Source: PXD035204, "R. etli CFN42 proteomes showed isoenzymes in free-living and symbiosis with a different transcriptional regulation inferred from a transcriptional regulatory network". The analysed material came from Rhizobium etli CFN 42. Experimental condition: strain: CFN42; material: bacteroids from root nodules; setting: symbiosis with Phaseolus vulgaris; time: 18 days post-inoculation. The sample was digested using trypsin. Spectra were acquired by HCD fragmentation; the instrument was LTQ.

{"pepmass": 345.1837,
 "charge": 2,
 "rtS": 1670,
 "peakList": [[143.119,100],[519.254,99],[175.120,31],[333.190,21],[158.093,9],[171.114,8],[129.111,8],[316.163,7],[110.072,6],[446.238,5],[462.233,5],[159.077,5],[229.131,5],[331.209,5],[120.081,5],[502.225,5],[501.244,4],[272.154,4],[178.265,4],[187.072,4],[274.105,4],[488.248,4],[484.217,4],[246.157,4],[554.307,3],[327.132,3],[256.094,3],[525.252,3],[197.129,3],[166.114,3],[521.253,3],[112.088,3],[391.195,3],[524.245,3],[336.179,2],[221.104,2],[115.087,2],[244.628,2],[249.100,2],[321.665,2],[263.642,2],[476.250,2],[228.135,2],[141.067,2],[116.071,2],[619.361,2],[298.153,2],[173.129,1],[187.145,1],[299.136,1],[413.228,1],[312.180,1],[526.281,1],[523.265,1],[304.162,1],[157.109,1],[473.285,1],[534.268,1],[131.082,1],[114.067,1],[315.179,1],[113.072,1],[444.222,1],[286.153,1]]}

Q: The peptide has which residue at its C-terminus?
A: R, that is, arginine.

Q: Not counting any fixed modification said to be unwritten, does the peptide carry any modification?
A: No modification to report.

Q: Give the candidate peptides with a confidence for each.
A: GIGESAR
Certainty: very high, 98%

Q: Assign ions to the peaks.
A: 112.088 = immonium R-NH3 | 131.082 = internal SA-CO | 141.067 = internal SA-H2O | 143.119 = a2 | 157.109 = y1-H2O | 158.093 = y1-NH3 | 159.077 = internal SA | 171.114 = b2 | 175.120 = y1 | 187.072 = internal GE | 228.135 = b3 | 229.131 = y2-NH3 | 246.157 = y2 | 256.094 = internal GES-H2O | 274.105 = internal GES | 315.179 = y3-H2O | 316.163 = y3-NH3 | 333.190 = y3 | 336.179 = prec-H2O^2 | 444.222 = y4-H2O | 462.233 = y4 | 501.244 = y5-H2O | 502.225 = y5-NH3 | 519.254 = y5

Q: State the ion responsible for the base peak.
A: The ion at m/z 143.119 is a2, corresponding to the first 2 residues (GI), charge 1+, minus CO.

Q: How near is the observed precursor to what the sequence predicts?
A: Theory gives m/z 345.1825; the error is then +3.5 ppm.

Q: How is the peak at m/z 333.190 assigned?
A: m/z 333.190 is labelled y3, which refers to the last 3 residues (SAR), charge 1+.